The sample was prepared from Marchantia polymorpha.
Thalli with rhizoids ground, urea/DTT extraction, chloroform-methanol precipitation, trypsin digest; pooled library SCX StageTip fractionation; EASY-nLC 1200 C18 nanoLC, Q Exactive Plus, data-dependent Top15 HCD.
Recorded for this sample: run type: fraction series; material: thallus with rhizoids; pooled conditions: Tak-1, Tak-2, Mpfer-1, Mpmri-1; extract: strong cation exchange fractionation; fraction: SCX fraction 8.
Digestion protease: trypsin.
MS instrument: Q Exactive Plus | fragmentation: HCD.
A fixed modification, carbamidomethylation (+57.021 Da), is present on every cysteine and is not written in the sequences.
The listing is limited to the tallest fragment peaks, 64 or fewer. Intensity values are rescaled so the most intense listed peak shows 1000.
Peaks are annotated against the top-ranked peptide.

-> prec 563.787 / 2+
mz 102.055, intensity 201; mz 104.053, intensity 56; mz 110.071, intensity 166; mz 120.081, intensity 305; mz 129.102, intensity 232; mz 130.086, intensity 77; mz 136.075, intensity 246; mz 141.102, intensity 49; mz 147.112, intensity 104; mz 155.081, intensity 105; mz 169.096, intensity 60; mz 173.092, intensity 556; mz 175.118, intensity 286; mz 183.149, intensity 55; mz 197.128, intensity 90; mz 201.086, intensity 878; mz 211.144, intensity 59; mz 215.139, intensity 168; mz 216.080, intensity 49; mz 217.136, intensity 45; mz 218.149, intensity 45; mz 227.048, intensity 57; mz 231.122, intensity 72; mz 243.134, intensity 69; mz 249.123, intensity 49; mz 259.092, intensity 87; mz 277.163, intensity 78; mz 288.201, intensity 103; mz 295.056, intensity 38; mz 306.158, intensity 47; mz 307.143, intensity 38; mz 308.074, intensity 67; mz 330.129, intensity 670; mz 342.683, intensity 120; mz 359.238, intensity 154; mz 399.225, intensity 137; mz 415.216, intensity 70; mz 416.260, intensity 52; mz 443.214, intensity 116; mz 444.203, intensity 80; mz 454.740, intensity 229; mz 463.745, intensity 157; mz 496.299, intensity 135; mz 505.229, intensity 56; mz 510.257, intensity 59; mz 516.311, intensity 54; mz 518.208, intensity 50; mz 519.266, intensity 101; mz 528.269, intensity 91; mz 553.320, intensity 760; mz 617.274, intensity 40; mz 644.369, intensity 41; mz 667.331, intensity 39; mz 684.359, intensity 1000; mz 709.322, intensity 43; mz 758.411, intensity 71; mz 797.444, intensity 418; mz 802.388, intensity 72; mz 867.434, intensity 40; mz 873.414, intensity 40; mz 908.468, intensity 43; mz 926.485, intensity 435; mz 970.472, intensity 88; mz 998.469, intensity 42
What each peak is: y(1)+ = 175.118 | y(2)+ = 288.201 | y(3)+ = 359.238 | y(4)+ = 496.299 | y(5)+ = 553.320 | y(5)++ = 277.163 | y(6)+ = 684.359 | y(6)++ = 342.683 | y(7)+ = 797.444 | y(7)++ = 399.225 | y(8)+ = 926.485 | y(8)++ = 463.745 | y(9)++ = 528.269 | b(2)+ = 201.086 | b(3)+ = 330.129 | b(4)+ = 443.214 | y(6)-NH3+ = 667.331 | y(8)-H2O+ = 908.468 | y(8)-H2O++ = 454.740 | y(9)-H2O++ = 519.266 | a(2)+ = 173.092 | a(4)+ = 415.216 | internal EI-CO = 215.139 | internal EI = 243.134 | internal EE = 259.092 | immonium E = 102.055 | immonium M = 104.053 | immonium H = 110.071
Likeliest peptide: AEEIMGHAIR, 0.99
Mods: none; Intensity explained: 73%; Protein's organism: Marchantia polymorpha